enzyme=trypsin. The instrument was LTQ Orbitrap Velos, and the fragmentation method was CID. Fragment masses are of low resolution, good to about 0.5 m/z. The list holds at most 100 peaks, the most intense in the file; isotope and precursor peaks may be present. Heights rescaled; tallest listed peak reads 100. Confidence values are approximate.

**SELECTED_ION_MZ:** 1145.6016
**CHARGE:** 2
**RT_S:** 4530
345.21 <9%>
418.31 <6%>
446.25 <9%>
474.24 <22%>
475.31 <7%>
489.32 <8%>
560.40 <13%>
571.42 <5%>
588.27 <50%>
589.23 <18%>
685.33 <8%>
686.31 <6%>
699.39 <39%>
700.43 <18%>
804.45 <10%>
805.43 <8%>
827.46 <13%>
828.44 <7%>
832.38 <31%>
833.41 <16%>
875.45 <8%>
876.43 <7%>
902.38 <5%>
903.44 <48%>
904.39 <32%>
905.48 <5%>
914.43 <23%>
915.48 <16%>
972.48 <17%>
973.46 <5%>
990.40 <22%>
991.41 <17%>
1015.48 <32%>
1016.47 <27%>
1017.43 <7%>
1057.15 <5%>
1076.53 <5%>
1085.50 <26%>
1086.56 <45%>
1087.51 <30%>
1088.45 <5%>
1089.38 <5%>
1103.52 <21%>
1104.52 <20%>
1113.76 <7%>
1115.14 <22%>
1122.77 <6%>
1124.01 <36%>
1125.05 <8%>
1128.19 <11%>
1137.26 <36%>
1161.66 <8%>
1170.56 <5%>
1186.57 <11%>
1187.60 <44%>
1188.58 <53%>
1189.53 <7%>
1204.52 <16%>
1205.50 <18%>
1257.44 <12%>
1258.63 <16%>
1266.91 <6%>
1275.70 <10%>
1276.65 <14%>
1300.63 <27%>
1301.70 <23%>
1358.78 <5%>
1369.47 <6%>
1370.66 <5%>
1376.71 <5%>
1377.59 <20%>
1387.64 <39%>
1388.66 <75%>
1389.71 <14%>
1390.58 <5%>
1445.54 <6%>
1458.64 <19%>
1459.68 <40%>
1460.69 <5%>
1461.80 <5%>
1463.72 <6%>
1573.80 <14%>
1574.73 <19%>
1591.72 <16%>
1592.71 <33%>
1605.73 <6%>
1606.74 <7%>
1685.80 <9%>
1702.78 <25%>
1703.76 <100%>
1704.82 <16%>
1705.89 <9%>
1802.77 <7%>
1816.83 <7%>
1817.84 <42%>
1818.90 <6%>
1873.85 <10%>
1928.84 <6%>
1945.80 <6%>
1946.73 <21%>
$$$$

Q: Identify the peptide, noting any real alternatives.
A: (tmt)-DENPFASLTATSQPIATAAR (high)

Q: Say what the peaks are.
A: b1 (345.21); y4 (418.31); a2 (446.25); b2 (474.24); b2 13C (475.31); y5 (489.32); b3 (588.27); b3 13C (589.23); b4 (685.33); y7 (699.39); y7 13C (700.43); a5 (804.45); y8 (827.46); y8 13C (828.44); b5 (832.38); b5 13C (833.41); a6 (875.45); b6 (903.44); b6 13C (904.39); y9 (914.43); y9 13C (915.48); b7-H2O (972.48); b7 (990.40); b7 13C (991.41); y10 (1015.48); b8-H2O (1085.50); y11 (1086.56); y11 13C (1087.51); b8 (1103.52); y12-NH3 (1170.56); b9-H2O (1186.57); y12 (1187.60); b9 (1204.52); b10-NH3 (1258.63); b10 (1275.70); y13 (1300.63); y13 13C (1301.70); b11-H2O (1358.78); b11 (1376.71); y14 (1387.64); b12-H2O (1445.54); y15 (1458.64); b12 (1463.72); b13-H2O (1573.80); b13-NH3 (1574.73); b13 (1591.72); y16 (1605.73); y17-NH3 (1685.80); y17 (1702.78); y18 (1816.83); y19-NH3 (1928.84); y19 (1945.80)